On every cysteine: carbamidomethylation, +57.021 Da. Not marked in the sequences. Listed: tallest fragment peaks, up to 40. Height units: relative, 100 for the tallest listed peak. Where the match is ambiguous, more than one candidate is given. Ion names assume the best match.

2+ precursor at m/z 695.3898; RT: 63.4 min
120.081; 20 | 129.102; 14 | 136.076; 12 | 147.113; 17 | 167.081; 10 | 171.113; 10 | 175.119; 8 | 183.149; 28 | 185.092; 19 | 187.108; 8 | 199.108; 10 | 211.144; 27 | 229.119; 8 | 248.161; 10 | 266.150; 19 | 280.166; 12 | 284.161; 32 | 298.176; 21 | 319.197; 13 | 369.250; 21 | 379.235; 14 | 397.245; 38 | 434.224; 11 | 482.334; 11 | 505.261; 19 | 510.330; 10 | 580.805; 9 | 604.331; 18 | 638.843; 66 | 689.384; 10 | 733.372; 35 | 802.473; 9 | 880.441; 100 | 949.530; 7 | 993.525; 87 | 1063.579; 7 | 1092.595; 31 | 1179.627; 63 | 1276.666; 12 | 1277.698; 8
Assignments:
147.113	y1
248.161	y2
319.197	y3
434.224	y4
505.261	y5
604.331	y6
733.372	y7
880.441	y8
993.525	y9
1092.595	y10
1179.627	y11
638.843	y12(2+)
211.144	b2
298.176	b3
397.245	b4
510.330	b5
129.102	y1-H2O
280.166	b3-H2O
379.235	b4-H2O
183.149	a2
369.250	a4
482.334	a5
167.081	int PS-H2O
171.113	int VA
185.092	int PS
187.108	int SV
229.119	int EV
266.150	int PSV-H2O
284.161	int PSV
120.081	F immonium
Peptide: LPSVLFEVADATK (highly likely)
PTMs: none; Monoisotopic mass: 1388.7551 Da; Explained intensity: 90%; Precursor neutral mass: 1388.765 Da; Order not fixed by the main ion series: none

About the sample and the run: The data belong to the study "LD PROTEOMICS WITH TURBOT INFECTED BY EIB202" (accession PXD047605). Species of origin: Scophthalmus maximus. The sample: material: liver lipid droplets; time: 48 hours post-injection; treatment: PBS injection (control). The sample was digested using trypsin. Run on Q Exactive HF, fragmented with HCD.